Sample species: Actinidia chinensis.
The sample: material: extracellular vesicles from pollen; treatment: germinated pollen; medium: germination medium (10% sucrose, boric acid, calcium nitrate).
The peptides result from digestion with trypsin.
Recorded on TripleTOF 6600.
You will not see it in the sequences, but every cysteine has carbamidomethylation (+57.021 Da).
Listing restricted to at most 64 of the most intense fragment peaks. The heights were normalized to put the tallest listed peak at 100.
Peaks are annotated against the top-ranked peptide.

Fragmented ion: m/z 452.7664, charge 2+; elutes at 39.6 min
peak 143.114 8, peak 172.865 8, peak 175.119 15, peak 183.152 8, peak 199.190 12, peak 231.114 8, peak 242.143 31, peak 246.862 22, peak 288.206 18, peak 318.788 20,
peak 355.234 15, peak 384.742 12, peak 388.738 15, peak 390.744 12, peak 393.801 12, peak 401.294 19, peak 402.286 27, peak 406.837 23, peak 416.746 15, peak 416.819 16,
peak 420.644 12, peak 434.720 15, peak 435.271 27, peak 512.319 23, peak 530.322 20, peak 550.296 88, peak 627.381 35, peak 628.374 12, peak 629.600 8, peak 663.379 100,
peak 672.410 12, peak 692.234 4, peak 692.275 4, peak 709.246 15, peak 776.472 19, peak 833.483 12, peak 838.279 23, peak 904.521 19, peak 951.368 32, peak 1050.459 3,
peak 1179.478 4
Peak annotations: y1 (175.119); y2 (288.206); b4 (355.234); y6^2 (388.738); y3 (435.271); y4 (550.296); y5 (663.379); y6 (776.472); y7 (833.483); prec (904.521)
Proposed peptides:
1. AGLIDFLR: firm, 99%
Elemental formula: C42H69N11O11
Matched intensity: 41%
Bond coverage: 7 of 7
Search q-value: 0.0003
Species: Actinidia chinensis
Residues the ladder does not order: none